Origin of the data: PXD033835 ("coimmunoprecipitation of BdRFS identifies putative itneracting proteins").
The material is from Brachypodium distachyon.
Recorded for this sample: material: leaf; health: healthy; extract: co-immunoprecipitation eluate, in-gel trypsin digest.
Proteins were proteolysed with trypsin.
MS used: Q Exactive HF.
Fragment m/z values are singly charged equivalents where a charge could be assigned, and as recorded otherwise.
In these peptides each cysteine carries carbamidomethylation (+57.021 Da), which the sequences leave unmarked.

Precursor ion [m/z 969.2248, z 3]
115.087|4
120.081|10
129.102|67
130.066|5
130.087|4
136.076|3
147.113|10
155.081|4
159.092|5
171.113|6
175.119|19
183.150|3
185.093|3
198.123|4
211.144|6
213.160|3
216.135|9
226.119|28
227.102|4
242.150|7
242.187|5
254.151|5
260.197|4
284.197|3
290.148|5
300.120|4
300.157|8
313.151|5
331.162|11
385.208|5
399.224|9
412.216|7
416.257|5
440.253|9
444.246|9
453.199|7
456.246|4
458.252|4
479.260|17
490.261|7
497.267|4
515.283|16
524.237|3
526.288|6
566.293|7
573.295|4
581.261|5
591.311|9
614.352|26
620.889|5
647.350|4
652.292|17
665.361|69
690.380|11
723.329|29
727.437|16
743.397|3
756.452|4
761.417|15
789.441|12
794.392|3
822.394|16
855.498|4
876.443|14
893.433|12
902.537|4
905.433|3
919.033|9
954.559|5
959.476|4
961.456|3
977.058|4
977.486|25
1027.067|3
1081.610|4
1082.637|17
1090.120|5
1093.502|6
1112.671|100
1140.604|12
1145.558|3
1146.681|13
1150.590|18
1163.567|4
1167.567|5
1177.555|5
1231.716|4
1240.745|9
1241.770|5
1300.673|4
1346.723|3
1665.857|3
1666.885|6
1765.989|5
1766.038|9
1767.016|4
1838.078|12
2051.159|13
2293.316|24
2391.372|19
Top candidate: SKDLAVLQVDAPSDLLKPIIVGQSSALK [99%]
Mods: none
Chemical formula: C130H225N33O41
Theoretical neutral mass: 2904.6536 Da
Precursor mass error: -0.3 ppm
Intensity explained: 44%
Backbone bonds with an ion: 17 of 27
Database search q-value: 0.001
Observed mass: 2904.653 Da
Matched peaks: y1-H2O at 129.102; y1-NH3 at 130.087; y1 at 147.113; b2-H2O at 198.123; b2 at 216.135; y2-H2O at 242.187; y2 at 260.197; int LAV at 284.197; int PSD at 300.120; int DLA at 300.157; b3-H2O at 313.151; b3 at 331.162; int DLAV at 399.224; b4 at 444.246; int LQVD at 456.246; b5-H2O at 497.267; b5 at 515.283; b10-H2O(2+) at 526.288; b6 at 614.352; y12(2+) at 620.889; y7 at 690.380; b7 at 727.437; y8 at 789.441; b8 at 855.498; y9 at 902.537; y18(2+) at 919.033; b9 at 954.559; y21-NH3(2+) at 1081.610; y21(2+) at 1090.120; y11 at 1112.671; y22(2+) at 1146.681; y24(2+) at 1231.716; y12 at 1240.745; y17 at 1766.038; y20 at 2051.159; y23 at 2391.372